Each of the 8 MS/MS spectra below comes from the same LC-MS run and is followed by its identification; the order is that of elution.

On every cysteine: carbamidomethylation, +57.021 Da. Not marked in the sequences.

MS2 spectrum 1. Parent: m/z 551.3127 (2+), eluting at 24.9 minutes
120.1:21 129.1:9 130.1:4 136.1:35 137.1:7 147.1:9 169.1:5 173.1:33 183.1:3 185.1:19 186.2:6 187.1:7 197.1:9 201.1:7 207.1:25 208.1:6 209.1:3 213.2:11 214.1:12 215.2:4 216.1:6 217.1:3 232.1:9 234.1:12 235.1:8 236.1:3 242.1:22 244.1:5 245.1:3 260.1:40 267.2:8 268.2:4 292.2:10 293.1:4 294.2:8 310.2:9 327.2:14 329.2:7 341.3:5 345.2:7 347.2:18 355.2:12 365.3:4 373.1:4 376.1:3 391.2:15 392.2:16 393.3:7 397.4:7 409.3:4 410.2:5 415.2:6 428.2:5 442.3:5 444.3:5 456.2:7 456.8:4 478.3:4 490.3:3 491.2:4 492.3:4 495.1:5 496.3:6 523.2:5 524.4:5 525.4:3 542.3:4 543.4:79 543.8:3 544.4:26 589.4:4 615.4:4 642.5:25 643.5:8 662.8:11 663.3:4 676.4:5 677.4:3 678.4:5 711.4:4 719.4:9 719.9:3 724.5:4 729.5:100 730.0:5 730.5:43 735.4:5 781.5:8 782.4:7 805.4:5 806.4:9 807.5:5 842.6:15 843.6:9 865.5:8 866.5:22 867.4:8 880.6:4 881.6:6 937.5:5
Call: DGSISVPVLSK (confidence 99%)
Measured neutral mass: 1100.611 Da
Stretches of unproven order: D1-G2, P7-V8
What each peak is: [(129.1, "y1-H2O"), (147.1, "y1"), (173.1, "b2"), (216.1, "y2-H2O"), (232.1, "a3"), (234.1, "y2"), (242.1, "b3-H2O"), (260.1, "b3"), (345.2, "a4"), (347.2, "y3"), (355.2, "b4-H2O"), (373.1, "b4"), (442.3, "b5-H2O"), (543.4, "y5"), (642.5, "y6"), (643.5, "y6 isotope"), (711.4, "y7-H2O"), (729.5, "y7"), (842.6, "y8"), (843.6, "y8 isotope"), (937.5, "b10-H2O")]

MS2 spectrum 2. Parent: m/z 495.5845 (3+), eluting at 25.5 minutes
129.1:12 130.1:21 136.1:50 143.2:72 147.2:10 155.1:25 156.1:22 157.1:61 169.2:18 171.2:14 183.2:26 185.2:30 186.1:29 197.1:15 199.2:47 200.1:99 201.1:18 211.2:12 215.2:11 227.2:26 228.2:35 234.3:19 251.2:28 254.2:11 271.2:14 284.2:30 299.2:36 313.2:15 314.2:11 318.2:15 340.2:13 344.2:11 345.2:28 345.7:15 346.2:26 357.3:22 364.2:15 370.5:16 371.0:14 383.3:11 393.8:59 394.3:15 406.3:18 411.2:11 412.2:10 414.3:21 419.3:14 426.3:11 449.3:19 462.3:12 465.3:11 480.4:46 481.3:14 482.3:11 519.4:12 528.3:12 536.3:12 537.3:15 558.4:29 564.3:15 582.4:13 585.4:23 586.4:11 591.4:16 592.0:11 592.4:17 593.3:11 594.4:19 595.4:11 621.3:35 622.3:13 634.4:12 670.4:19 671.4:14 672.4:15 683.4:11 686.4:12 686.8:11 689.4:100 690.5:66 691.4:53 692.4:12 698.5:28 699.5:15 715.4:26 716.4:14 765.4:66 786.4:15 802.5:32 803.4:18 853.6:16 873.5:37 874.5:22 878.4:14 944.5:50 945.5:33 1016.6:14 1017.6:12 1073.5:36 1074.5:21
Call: LANLEAAIMCNHK (confidence 99%)
Measured neutral mass: 1483.732 Da
Stretches of unproven order: C10-N11
What each peak is: [(129.1, "y1-H2O"), (147.2, "y1"), (157.1, "a2"), (185.2, "b2"), (284.2, "y2"), (299.2, "b3"), (394.3, "b4-H2O"), (537.3, "y9^2"), (558.4, "y4"), (672.4, "y5-NH3"), (683.4, "b7"), (686.4, "y12^2"), (689.4, "y5"), (802.5, "y6"), (803.4, "y6 isotope"), (873.5, "y7"), (874.5, "y7 isotope"), (944.5, "y8"), (945.5, "y8 isotope"), (1073.5, "y9"), (1074.5, "y9 isotope")]

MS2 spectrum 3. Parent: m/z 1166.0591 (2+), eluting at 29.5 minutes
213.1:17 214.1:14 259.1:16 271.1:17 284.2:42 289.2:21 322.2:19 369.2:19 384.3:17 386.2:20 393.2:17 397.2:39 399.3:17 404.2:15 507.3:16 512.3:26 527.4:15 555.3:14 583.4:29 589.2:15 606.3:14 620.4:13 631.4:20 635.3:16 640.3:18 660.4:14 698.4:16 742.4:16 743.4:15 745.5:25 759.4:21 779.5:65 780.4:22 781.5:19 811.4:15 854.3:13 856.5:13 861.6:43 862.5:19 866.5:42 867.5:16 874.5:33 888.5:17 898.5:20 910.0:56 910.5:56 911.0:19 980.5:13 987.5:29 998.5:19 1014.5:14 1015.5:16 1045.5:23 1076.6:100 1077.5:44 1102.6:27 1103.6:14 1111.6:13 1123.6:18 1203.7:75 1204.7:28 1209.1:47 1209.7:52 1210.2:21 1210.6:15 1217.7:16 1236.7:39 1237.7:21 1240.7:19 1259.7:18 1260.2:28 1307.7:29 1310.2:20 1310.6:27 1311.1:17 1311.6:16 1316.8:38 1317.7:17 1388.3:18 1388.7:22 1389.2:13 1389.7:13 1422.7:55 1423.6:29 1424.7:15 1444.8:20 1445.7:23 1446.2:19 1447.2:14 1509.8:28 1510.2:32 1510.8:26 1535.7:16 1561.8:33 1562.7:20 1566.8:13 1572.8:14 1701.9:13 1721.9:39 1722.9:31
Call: SNSINNEQQITDLENNLQEK (confidence 99%)
Measured neutral mass: 2330.104 Da
Stretches of unproven order: S1-S3, I4-N6, N16-L17, Q18-K20
What each peak is: [(259.1, "y2-NH3"), (271.1, "b3-H2O"), (289.2, "b3"), (384.3, "b4-H2O"), (386.2, "y3-H2O"), (404.2, "y3"), (631.4, "y5"), (742.4, "b7-NH3"), (745.5, "y6"), (759.4, "b7"), (856.5, "y7-H2O"), (874.5, "y7"), (987.5, "y8"), (998.5, "b9-NH3"), (1015.5, "b9"), (1102.6, "y9"), (1103.6, "y9 isotope"), (1111.6, "b10-NH3"), (1203.7, "y10"), (1204.7, "y10 isotope"), (1316.8, "y11"), (1317.7, "y11 isotope"), (1444.8, "y12"), (1572.8, "y13"), (1701.9, "y14")]

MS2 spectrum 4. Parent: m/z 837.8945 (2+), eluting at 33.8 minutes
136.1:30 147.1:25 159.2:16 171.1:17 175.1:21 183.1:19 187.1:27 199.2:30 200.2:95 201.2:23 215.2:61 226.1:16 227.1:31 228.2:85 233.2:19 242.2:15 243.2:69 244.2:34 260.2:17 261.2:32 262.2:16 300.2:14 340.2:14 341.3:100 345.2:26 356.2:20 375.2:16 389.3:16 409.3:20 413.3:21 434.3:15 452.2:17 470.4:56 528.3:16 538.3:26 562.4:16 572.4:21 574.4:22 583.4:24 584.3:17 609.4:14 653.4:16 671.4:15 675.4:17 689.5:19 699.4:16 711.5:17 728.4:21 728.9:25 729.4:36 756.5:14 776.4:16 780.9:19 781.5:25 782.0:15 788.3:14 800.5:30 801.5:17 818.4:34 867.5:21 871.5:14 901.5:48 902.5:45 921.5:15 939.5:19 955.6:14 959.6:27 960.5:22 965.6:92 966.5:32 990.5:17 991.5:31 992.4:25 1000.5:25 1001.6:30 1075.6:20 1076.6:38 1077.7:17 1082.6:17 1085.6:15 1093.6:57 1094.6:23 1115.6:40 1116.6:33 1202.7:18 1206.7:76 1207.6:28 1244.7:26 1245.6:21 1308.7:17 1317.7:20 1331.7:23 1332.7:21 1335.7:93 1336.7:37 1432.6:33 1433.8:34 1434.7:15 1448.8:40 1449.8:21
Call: LETSEDVTFDDYLK (confidence 90%)
Measured neutral mass: 1673.774 Da
Stretches of unproven order: D11-Y12
What each peak is: [(136.1, "immonium Y"), (147.1, "y1"), (215.2, "a2"), (242.2, "y2-H2O"), (243.2, "b2"), (260.2, "y2"), (413.3, "b4-H2O"), (538.3, "y4"), (653.4, "y5"), (675.4, "b6"), (781.5, "y13^2"), (800.5, "y6"), (801.5, "y6 isotope"), (901.5, "y7"), (1000.5, "y8"), (1115.6, "y9"), (1116.6, "y9 isotope"), (1244.7, "y10"), (1245.6, "y10 isotope"), (1331.7, "y11"), (1332.7, "y11 isotope"), (1432.6, "y12"), (1433.8, "y12 isotope")]

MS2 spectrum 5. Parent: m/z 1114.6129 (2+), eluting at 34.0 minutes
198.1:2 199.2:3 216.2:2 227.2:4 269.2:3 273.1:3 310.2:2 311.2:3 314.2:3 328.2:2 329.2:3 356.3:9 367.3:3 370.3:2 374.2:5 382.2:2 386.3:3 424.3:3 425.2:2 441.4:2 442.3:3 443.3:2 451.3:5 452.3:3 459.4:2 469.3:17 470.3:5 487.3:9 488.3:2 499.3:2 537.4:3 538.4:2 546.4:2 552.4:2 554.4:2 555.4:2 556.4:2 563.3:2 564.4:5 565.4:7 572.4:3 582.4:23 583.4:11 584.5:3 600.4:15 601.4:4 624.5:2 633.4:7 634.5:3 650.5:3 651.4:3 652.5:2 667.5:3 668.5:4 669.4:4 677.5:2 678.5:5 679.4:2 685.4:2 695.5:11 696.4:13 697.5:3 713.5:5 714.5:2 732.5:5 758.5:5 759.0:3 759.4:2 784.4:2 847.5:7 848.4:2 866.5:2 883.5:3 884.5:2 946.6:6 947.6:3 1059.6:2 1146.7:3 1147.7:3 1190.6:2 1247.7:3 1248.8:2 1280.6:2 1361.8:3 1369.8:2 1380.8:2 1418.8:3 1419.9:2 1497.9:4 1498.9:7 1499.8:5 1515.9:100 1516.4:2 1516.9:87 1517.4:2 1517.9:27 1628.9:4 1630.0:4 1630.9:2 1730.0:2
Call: IISANTIPGNTSIVDVSNTIAK (confidence 99%)
Measured neutral mass: 2227.211 Da
Stretches of unproven order: S3-N5, S12-I13, N18-K22
What each peak is: [(199.2, "a2"), (227.2, "b2"), (367.3, "b4-H2O"), (499.3, "b5"), (546.4, "y5"), (572.4, "a6"), (582.4, "b6-H2O"), (600.4, "b6"), (601.4, "b6 isotope"), (624.5, "y12^2"), (633.4, "y6"), (634.5, "y6 isotope"), (685.4, "a7"), (695.5, "b7-H2O"), (696.4, "b7-NH3"), (697.5, "b7-NH3 isotope"), (713.5, "b7"), (732.5, "y7"), (758.5, "y15^2"), (847.5, "y8"), (848.4, "y8 isotope"), (946.6, "y9"), (947.6, "y9 isotope"), (1146.7, "y11"), (1147.7, "y11 isotope"), (1247.7, "y12"), (1248.8, "y12 isotope"), (1361.8, "y13"), (1418.8, "y14"), (1419.9, "y14 isotope"), (1497.9, "y15-H2O"), (1498.9, "y15-NH3"), (1499.8, "y15-NH3 isotope"), (1515.9, "y15"), (1628.9, "y16"), (1630.0, "y16 isotope"), (1730.0, "y17")]

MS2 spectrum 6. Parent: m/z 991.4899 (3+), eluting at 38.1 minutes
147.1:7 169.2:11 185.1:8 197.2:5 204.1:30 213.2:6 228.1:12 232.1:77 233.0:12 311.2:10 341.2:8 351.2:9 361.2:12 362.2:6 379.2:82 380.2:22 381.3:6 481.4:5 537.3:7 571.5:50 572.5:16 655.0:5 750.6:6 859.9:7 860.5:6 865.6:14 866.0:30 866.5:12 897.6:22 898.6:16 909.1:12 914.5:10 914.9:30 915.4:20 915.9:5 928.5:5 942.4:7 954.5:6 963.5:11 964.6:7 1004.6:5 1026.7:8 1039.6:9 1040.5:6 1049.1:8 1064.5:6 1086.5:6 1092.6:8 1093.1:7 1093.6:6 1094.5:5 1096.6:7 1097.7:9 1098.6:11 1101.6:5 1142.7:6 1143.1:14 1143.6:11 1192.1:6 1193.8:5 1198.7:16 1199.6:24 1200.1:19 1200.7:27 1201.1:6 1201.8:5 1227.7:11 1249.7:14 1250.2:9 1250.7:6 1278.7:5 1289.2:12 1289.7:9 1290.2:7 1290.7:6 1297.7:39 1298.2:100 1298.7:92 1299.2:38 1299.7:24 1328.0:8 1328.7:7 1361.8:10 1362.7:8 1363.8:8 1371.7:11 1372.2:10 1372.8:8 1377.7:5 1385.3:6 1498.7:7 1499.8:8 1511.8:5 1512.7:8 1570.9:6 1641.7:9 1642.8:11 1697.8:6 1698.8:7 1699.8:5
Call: CAFPVNTSINEVAAHYTAEPNDPITIK (confidence 99%)
Measured neutral mass: 2971.448 Da
Stretches of unproven order: C1-A2, P4-V5, T7-A14, P20-D22, I24-I26
What each peak is: [(147.1, "y1"), (204.1, "a2"), (232.1, "b2"), (351.2, "a3"), (361.2, "b3-H2O or y3"), (379.2, "b3"), (380.2, "b3 isotope"), (571.5, "y5"), (572.5, "y5 isotope"), (865.6, "y24^3"), (897.6, "y8"), (898.6, "y8 isotope"), (914.9, "y25^3"), (1026.7, "y9"), (1039.6, "y19-H2O^2"), (1086.5, "b10-H2O"), (1097.7, "y10"), (1142.7, "y21^2"), (1198.7, "y11"), (1199.6, "y22^2"), (1250.2, "b23^2"), (1297.7, "y24^2"), (1361.8, "y12"), (1362.7, "y12 isotope"), (1498.7, "y13"), (1499.8, "y13 isotope")]

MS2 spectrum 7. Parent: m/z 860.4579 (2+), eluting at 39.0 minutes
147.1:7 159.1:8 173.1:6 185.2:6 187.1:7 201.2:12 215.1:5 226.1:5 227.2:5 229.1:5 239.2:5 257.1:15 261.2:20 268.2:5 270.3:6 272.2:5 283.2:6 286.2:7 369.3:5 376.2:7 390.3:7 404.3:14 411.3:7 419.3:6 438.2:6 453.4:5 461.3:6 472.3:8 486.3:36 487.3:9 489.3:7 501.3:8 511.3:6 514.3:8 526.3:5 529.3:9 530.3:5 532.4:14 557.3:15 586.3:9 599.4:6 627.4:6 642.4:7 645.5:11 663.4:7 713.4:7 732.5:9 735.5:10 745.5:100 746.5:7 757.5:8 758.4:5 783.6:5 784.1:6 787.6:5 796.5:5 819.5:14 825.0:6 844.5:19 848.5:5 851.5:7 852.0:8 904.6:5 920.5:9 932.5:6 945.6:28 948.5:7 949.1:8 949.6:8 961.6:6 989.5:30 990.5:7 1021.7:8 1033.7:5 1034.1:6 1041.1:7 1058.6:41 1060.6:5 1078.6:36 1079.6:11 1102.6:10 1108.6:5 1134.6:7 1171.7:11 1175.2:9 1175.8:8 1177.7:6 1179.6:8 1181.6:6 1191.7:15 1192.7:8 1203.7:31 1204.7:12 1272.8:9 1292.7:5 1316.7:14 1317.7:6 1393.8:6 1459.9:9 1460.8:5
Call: YILNREGKVDEAANK (confidence 99%)
Measured neutral mass: 1718.901 Da
Stretches of unproven order: Y1-L3, N4-R5, E6-D10, E11-A13
What each peak is: [(147.1, "y1"), (261.2, "y2"), (390.3, "b3"), (486.3, "b4-H2O"), (514.3, "y5-H2O"), (532.4, "y5"), (642.4, "b5-H2O"), (1060.6, "y10"), (1171.7, "b10-NH3"), (1459.9, "b13"), (1460.8, "b13 isotope")]

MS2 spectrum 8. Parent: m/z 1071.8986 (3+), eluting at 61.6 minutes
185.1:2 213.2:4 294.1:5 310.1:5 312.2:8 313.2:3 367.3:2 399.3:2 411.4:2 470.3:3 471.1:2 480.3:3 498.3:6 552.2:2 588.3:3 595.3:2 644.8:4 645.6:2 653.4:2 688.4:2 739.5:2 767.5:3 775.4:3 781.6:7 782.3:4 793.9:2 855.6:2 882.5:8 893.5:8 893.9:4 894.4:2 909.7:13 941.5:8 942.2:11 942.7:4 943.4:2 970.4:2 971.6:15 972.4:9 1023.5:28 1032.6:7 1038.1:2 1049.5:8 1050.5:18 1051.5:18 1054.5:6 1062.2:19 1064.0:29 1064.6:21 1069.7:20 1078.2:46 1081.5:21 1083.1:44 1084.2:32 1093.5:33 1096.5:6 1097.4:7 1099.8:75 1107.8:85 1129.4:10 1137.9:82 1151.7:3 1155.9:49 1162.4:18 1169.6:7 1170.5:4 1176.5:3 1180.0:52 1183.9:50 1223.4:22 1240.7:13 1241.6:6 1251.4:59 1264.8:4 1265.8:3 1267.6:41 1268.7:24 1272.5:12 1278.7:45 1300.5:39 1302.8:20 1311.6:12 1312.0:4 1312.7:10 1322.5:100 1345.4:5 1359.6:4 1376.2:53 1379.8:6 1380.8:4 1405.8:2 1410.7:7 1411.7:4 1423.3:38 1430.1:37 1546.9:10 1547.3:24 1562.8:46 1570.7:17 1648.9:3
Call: IVVVSPPNSSGNIDPLTIVAADLCGATEIYK (confidence 90%)
Measured neutral mass: 3212.674 Da
Stretches of unproven order: I1-V2, P7-S9, S10-I13, P15-I18, G25-A26, E28-I29, Y30-K31
What each peak is: [(185.1, "a2"), (213.2, "b2"), (294.1, "b3-H2O"), (310.1, "y2"), (312.2, "b3"), (411.4, "b4"), (480.3, "b5-H2O"), (498.3, "b5"), (552.2, "y4"), (595.3, "b6"), (653.4, "y5"), (781.6, "y7"), (893.5, "b9"), (941.5, "y8"), (1054.5, "y9"), (1169.6, "y10"), (1170.5, "y10 isotope"), (1223.4, "y11-NH3"), (1240.7, "y11"), (1241.6, "y11 isotope"), (1264.8, "b13"), (1265.8, "b13 isotope"), (1311.6, "y12"), (1379.8, "b14"), (1380.8, "b14 isotope"), (1410.7, "y13"), (1411.7, "y13 isotope")]

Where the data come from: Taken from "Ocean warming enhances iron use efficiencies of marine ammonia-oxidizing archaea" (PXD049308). The sample material stems from Nitrosopumilus maritimus SCM1. The sample: strain: SCM1; material: whole cells; medium: trace metal clean medium with 1 mM ammonia. Digestion protease: trypsin. Tandem mass spectra were obtained on Orbitrap Fusion. The fragment scans are low resolution (about ±0.5 m/z).